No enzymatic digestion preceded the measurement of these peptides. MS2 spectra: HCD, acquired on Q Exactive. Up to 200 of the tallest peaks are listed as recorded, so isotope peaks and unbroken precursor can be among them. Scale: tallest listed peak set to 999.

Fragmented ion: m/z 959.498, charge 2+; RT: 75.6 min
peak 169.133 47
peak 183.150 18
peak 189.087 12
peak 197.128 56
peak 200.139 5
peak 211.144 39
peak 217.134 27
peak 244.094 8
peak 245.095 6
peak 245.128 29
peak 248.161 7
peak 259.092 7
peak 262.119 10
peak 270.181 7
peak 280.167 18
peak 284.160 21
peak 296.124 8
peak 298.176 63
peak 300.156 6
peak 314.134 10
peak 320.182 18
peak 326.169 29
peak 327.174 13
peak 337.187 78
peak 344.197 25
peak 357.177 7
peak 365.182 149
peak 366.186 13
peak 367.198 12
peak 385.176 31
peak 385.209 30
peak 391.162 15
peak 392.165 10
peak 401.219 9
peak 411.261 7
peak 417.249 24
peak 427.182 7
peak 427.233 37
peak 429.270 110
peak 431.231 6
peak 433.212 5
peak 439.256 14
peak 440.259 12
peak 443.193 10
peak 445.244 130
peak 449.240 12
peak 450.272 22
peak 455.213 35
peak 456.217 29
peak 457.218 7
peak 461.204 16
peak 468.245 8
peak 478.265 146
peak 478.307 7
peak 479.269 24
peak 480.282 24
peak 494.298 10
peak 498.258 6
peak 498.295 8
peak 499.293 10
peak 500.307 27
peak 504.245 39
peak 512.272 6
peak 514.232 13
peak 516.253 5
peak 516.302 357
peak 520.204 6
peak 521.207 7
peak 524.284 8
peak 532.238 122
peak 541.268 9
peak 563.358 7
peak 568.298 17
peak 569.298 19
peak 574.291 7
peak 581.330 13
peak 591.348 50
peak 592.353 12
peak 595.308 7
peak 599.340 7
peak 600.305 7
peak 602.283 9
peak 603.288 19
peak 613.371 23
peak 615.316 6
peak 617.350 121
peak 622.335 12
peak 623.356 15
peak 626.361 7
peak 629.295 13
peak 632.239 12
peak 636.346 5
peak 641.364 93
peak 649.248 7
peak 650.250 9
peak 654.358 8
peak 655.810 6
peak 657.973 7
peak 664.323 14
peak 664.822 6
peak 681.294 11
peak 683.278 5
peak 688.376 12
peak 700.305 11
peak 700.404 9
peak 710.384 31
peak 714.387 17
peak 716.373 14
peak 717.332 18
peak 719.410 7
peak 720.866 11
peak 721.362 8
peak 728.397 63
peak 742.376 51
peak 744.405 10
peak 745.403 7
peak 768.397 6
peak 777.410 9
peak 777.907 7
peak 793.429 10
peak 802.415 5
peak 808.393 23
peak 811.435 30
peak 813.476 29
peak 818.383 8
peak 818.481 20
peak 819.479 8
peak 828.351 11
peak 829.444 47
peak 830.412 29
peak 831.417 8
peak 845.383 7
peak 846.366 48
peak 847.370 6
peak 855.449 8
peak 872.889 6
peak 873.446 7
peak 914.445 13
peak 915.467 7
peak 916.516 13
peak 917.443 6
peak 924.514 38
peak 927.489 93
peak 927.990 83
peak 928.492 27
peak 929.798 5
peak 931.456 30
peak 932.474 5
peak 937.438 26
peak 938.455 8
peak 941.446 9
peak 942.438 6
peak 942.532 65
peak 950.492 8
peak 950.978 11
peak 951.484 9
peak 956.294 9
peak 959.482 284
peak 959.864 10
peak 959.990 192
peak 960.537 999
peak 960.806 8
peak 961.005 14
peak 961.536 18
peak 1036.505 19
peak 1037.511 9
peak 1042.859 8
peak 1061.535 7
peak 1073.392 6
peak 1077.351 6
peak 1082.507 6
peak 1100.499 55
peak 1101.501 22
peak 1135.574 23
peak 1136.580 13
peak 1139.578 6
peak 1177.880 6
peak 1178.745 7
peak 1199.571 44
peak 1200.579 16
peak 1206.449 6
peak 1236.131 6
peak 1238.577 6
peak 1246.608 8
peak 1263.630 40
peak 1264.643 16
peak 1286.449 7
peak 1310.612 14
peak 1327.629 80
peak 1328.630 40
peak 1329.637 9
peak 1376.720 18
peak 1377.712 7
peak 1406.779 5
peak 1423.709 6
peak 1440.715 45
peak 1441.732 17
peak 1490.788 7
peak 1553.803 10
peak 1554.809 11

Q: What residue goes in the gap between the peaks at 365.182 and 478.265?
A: Gap of 113.083 observed, consistent with residue mass 113.084 for leucine or isoleucine (L/I).

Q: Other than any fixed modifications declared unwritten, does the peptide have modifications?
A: Yes, specifically cyclisation to pyroglutamate on the N-terminus and oxidation on M15.

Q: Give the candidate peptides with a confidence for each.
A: (pyro)-QPGVLIQVYEGERAM(ox)TK (90%)

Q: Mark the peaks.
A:
m/z 248.161: y(2)
m/z 270.181: int GVL
m/z 337.187: a(4)
m/z 365.182: b(4)
m/z 366.186: b(4) isotope
m/z 450.272: a(5)
m/z 478.265: b(5)
m/z 479.269: b(5) isotope
m/z 563.358: a(6)
m/z 591.348: b(6)
m/z 592.353: b(6) isotope
m/z 622.335: y(5)
m/z 655.810: y(11)-NH3^2+
m/z 664.323: y(11)^2+
m/z 664.822: y(11)^2+ isotope
m/z 719.410: b(7)
m/z 720.866: y(12)^2+
m/z 721.362: y(12)^2+ isotope
m/z 745.403: y(13)-CH4SO^2+
m/z 768.397: y(13)-H2O^2+
m/z 777.410: y(13)^2+
m/z 777.907: y(13)^2+ isotope
m/z 808.393: y(7)
m/z 818.481: b(8)
m/z 819.479: b(8) isotope
m/z 855.449: y(15)^2+
m/z 873.446: y(8)-CH4SO
m/z 927.489: prec-CH4SO^2+
m/z 927.990: prec-CH4SO^2+ isotope
m/z 928.492: prec-CH4SO^2+ 2nd isotope
m/z 937.438: y(8)
m/z 950.492: prec-H2O^2+
m/z 950.978: prec-NH3^2+
m/z 951.484: prec-NH3^2+ isotope
m/z 1036.505: y(9)-CH4SO
m/z 1037.511: y(9)-CH4SO isotope
m/z 1082.507: y(9)-H2O
m/z 1100.499: y(9)
m/z 1101.501: y(9) isotope
m/z 1135.574: y(10)-CH4SO
m/z 1136.580: y(10)-CH4SO isotope
m/z 1199.571: y(10)
m/z 1200.579: y(10) isotope
m/z 1263.630: y(11)-CH4SO
m/z 1264.643: y(11)-CH4SO isotope
m/z 1310.612: y(11)-NH3
m/z 1327.629: y(11)
m/z 1328.630: y(11) isotope
m/z 1329.637: y(11) 2nd isotope
m/z 1376.720: y(12)-CH4SO
m/z 1377.712: y(12)-CH4SO isotope
m/z 1423.709: y(12)-NH3
m/z 1440.715: y(12)
m/z 1553.803: y(13)
m/z 1554.809: y(13) isotope

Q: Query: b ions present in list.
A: b4, b5, b6, b7 and b8.

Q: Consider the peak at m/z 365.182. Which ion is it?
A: Ion b(4) is the peak at m/z 365.182: the first 4 residues (QPGV), charge 1+.

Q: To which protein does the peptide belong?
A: Heat shock 70 kDa protein 1-like (HSPA1L, P34931), residues 437 to 453; the same sequence is also encoded elsewhere (other genes: 2).

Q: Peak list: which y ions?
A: y2, y5, y7, y8, y9, y10, y11, y12, y13 and y15.